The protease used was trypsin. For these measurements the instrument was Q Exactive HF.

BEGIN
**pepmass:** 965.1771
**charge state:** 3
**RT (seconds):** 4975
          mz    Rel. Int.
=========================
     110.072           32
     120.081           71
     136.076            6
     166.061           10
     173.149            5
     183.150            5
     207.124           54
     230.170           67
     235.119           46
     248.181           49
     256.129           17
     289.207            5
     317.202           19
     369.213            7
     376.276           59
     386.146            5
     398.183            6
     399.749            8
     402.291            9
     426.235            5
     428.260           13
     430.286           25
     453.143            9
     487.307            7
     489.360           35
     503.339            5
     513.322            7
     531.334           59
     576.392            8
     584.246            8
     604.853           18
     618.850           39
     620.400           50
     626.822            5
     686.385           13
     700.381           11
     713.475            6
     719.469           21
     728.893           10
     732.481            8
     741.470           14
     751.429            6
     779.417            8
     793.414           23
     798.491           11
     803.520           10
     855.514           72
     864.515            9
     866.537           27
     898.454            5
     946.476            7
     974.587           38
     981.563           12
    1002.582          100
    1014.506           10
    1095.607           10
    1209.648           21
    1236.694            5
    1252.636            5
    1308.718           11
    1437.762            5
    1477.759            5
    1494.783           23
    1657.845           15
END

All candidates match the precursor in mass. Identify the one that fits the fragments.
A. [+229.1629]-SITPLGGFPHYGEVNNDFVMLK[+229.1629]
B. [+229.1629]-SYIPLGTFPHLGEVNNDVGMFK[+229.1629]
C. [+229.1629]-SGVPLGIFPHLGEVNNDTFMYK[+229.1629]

Option A, [+229.1629]-SITPLGGFPHYGEVNNDFVMLK[+229.1629].

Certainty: confident, 99%
Annotation: b8 at 1002.582; b7 at 855.514; immonium F at 120.081; intact tag at 230.170; y1 at 376.276; b3 at 531.334; int(PH-28) at 207.124; y3 at 620.400; int(PH) at 235.119; b10(2+) at 618.850; a8 at 974.587; y2 at 489.360; immonium H at 110.072; y5 at 866.537; b2 at 430.286; b13(2+) at 793.414; y11 at 1494.783; y4 at 719.469; y8 at 1209.648; b1 at 317.202; y12 at 1657.845; b5 at 741.470; y6 at 981.563; y9 at 1308.718; b11(2+) at 700.381; b6 at 798.491; y7 at 1095.607; b17(2+) at 1014.506; b12(2+) at 728.893; a2 at 402.291; int(PHYGE) at 584.246; int(TPLG) at 369.213; b3-18 at 513.322; y14(2+) at 946.476; a5 at 713.475; int(PHY) at 398.183; immonium Y at 136.076; a1 at 289.207; a3 at 503.339; y10 at 1437.762; b10 at 1236.694; y11-17 at 1477.759